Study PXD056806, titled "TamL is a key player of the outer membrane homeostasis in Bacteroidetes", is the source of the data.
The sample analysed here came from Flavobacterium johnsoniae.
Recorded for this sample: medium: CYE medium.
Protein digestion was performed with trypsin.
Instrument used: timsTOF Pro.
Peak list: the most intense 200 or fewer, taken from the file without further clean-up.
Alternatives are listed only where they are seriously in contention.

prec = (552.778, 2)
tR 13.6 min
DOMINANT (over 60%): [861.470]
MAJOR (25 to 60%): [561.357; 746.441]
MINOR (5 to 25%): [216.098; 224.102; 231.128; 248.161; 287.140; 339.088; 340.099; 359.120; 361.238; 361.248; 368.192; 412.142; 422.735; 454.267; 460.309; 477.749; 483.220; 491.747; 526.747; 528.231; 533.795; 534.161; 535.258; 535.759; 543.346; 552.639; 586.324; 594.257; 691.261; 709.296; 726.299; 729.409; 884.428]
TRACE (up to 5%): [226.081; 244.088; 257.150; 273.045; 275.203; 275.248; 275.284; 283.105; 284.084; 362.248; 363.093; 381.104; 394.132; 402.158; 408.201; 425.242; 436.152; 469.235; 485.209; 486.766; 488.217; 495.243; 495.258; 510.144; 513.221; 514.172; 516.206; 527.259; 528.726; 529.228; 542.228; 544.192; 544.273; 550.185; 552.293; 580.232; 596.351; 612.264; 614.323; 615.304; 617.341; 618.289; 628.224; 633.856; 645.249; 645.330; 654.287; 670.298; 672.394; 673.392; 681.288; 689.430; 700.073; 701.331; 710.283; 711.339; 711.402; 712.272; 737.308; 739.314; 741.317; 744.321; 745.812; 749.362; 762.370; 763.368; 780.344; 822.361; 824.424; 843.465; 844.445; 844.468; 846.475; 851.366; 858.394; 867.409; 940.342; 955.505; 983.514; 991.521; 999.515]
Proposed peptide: DQDGQTVITK (prob. 99%)
PTMs: none
Elemental formula: C45H77N13O19
Monoisotopic mass: 1103.5459 Da
Source protein: BatB-like protein (Fjoh_0720, A5FM12)
Taxon: Flavobacterium johnsoniae
Observed mass: 1103.541 Da
Ions assigned:
216.098 a2
226.081 b2-H2O
248.161 y2
359.120 b3
361.248 y3
362.248 y3 13C
460.309 y4
495.258 y9²⁺
516.206 a5
543.346 y5-H2O
544.192 b5
544.273 precursor-NH3²⁺
561.357 y5
628.224 b6-NH3
645.249 b6
672.394 y6-NH3
673.392 y6-NH3 13C
689.430 y6
726.299 b7-H2O
729.409 y7-NH3
744.321 b7
746.441 y7
843.465 y8-H2O
844.445 y8-NH3
844.468 y8-H2O 13C
861.470 y8